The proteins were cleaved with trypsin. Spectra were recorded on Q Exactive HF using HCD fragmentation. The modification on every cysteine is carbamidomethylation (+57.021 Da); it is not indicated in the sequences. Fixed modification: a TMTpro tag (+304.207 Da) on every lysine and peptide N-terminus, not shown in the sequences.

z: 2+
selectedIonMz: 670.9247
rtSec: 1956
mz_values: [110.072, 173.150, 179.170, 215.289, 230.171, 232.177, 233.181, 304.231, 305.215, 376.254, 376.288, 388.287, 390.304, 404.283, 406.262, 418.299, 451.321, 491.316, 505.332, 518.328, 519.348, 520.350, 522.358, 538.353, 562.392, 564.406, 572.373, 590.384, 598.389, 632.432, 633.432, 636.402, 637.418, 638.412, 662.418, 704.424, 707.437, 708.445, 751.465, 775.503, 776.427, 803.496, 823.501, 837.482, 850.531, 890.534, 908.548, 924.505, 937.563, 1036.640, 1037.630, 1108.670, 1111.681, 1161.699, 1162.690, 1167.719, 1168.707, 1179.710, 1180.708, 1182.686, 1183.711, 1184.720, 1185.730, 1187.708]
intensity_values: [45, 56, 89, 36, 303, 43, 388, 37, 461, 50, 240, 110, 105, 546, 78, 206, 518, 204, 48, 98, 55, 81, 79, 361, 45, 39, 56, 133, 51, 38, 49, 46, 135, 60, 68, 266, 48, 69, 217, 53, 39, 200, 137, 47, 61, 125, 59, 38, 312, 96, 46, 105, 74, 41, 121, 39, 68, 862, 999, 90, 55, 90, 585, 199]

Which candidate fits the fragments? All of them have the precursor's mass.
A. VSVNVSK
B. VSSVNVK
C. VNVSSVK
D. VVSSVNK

Answer: A
Match counts for b and y ions: 12 for A, 6 for B, 7 for C and 6 for D.

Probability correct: 0.99
Interpreted peaks: {"y1+ +K": 451.321, "y2+ +S": 538.353, "y3+ +V": 637.418, "y4+ +N": 751.465, "y5+ +V": 850.531, "y6+ +S": 937.563, "b1+ +V": 404.283, "b2+ +S": 491.316, "b3+ +V": 590.384, "b4+ +N": 704.424, "b5+ +V": 803.496, "b6+ +S": 890.534, "b3-H2O+": 572.373, "a1+": 376.288, "a3+": 562.392, "a5+": 775.503, "whole tag": 305.215}